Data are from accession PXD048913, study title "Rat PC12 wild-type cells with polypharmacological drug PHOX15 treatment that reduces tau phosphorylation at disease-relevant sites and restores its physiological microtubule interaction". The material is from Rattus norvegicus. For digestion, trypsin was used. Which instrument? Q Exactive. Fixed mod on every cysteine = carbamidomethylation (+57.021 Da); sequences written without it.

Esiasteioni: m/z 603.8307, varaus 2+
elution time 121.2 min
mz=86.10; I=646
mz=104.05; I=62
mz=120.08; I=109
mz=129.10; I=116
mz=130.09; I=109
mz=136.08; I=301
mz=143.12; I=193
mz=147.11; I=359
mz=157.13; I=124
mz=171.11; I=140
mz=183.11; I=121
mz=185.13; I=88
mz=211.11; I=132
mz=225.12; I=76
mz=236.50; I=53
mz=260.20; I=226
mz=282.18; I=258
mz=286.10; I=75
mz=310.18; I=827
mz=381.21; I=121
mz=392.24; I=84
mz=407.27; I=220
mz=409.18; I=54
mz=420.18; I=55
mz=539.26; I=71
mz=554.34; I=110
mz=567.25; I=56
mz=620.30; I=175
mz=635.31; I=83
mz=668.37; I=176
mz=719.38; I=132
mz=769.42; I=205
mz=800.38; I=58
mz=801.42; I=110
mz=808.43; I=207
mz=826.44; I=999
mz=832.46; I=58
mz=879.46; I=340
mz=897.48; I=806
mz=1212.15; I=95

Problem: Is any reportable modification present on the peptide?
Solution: Yes, modified as follows: cyclisation to pyroglutamate on the N-terminus.

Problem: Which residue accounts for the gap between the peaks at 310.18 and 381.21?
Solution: The separation is 71.03, consistent with alanine (A) at residue mass 71.04.

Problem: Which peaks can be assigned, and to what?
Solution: y1 +K = 147.11 | y2 +I = 260.20 | y3 +F = 407.27 | y4 +F = 554.34 | y5 +N = 668.37 | y6 +T = 769.42 | y7 +G = 826.44 | y8 +A = 897.48 | b2 +(-17.03)-QV = 211.11 | b3 +V = 310.18 | b4 +A = 381.21 | b8 = 800.38 | y1-H2O = 129.10 | y1-NH3 = 130.09 | y7-H2O = 808.43 | y8-H2O = 879.46 | b7-H2O = 635.31 | a2 = 183.11 | a3 = 282.18 | int(VA-CO) = 143.12 | int(VA) = 171.11 | int(NFF) = 409.18 | int(GTNF) = 420.18 | immonium L/I = 86.10 | immonium F = 120.08

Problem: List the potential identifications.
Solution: (-17.03)-QVVAGTNFFIK (prob. 0.99)

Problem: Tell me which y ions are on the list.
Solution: y1, y2, y3, y4, y5, y6, y7 and y8.

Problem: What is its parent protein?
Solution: Cystatin-B (Cstb, P01041), residues 46 to 56.

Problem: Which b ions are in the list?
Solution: b2, b3, b4 and b8.